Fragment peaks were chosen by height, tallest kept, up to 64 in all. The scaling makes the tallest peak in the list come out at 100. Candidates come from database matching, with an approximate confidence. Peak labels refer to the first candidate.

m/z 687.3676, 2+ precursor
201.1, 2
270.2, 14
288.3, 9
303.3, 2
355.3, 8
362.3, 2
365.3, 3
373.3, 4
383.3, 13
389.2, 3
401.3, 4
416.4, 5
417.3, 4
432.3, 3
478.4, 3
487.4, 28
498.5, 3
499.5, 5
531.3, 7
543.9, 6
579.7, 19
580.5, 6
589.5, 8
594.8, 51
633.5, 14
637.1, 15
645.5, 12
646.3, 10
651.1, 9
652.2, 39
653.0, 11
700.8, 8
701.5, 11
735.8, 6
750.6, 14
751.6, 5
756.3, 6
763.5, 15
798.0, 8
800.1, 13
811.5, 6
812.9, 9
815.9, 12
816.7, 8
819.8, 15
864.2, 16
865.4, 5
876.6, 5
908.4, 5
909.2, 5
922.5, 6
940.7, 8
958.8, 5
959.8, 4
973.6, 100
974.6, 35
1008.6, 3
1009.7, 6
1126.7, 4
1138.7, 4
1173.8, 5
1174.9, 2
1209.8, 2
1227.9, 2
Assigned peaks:
b2 201.1
b3-H2O 270.2
b3 288.3
y3 362.3
b4-H2O 383.3
b4 401.3
y9++ 487.4
y10++ 543.9
y5 589.5
y12++ 652.2
y7 763.5
y8 876.6
y9 973.6
y9 13C 974.6
y11 1173.8
y11 13C 1174.9
b12-H2O 1209.8
b12 1227.9
Plausible peptides:
* AESLPLSSNLQSK - 99%
Mass error: +0.6 ppm
Intensity explained: 43%
Bonds covered: 9 of 12
From protein: Rho guanine nucleotide exchange factor 28 (ARHGEF28, Q8N1W1)
Measured neutral mass: 1372.721 Da
Residues whose order the peaks leave open: N9-L10, Q11-S12

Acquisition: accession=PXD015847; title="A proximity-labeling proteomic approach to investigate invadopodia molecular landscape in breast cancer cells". This one is from Homo sapiens. Sample details: strain: MDA-MB-231; material: cells; extract: avidin pulldown of biotinylated proteins. Proteins were proteolysed with trypsin. The data come from LTQ Orbitrap Velos. Low-resolution MS/MS; allow 0.5 m/z on fragment masses.